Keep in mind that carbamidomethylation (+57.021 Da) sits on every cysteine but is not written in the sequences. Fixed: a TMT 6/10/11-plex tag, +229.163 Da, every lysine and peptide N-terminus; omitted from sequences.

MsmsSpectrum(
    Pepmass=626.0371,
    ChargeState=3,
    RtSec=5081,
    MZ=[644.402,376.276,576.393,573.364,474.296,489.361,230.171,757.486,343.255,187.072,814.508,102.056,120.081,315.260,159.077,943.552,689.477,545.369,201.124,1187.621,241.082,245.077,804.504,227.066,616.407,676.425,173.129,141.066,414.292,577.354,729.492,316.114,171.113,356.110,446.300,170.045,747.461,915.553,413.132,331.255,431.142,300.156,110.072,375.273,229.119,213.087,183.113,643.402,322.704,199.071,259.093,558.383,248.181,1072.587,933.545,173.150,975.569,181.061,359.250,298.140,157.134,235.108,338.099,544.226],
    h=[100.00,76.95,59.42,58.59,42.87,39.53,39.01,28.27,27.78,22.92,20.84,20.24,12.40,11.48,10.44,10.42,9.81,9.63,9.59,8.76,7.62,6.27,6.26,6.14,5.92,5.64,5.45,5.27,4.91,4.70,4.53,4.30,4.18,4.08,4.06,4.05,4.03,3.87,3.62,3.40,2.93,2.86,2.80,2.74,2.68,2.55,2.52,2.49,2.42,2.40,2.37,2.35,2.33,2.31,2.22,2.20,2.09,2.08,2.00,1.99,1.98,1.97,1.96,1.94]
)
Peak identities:
376.276 → y1 +K
489.361 → y2 +I
576.393 → y3 +S
689.477 → y4 +L
804.504 → y5 +D
933.545 → y6 +E
343.255 → b1 +I
474.296 → b2 +M
573.364 → b3 +V
644.402 → b4 +A
757.486 → b5 +L
814.508 → b6 +G
943.552 → b7 +E
1072.587 → b8 +E
1187.621 → b9 +D
359.250 → y1-NH3
558.383 → y3-H2O
315.260 → a1
446.300 → a2
545.369 → a3
616.407 → a4
729.492 → a5
915.553 → a7
159.077 → int. GE-CO
171.113 → int. VA
173.129 → int. LS-CO
183.113 → int. LS-H2O
187.072 → int. GE
201.124 → int. LS
227.066 → int. ED-H2O
229.119 → int. DL
241.082 → int. EE-H2O
245.077 → int. ED
259.093 → int. EE
300.156 → int. LGE
316.114 → int. GEE
431.142 → int. GEED
102.056 → imm E
230.171 → whole tag
Call: IMVALGEEDLSIK
Match confidence: 99%
Could also be: none
Formula: C78[13C]8H148N16[15N]2O25S
Theoretical neutral mass: 1875.0793 Da
Precursor mass error: +5.4 ppm
Backbone bonds with an ion: 12 of 12
Protein match: [Pyruvate dehydrogenase (acetyl-transferring)] kinase isozyme 2, mitochondrial (Pdk2, Q9JK42)

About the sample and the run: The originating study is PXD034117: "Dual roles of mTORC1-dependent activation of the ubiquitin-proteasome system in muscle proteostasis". Organism: Mus musculus. The sample: material: skeletal muscle. The protease here was trypsin. MS used: Q Exactive HF.